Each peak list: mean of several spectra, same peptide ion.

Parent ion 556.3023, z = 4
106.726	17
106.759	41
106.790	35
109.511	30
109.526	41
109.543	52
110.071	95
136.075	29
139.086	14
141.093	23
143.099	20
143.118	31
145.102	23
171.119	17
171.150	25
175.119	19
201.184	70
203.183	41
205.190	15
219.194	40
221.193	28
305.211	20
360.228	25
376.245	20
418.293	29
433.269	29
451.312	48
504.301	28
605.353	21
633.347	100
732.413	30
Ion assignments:
  110.071 immonium H
  305.211 whole tag
  376.245 b1
  433.269 b2
  451.312 y1
  504.301 b3
  605.353 a4
  633.347 b4
  732.413 b5
Call: [+304.2054]-AGAEVIGISGDDSASHK[+304.2054] [90%]
Modifications: an iTRAQ 8-plex tag on the N-terminus and an iTRAQ 8-plex tag on K17; Molecular formula: C80[13C]14H156N26[15N]2O33; Calculated mass: 2221.1800 Da; Explained intensity: 37%; Protein: Peroxiredoxin Q, chloroplastic (PRXQ, Q9LU86); Taxon: Arabidopsis thaliana; Residues whose order the peaks leave open: I6-H16

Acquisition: Sample source (organism): Arabidopsis thaliana. Fragmentation was carried out by HCD.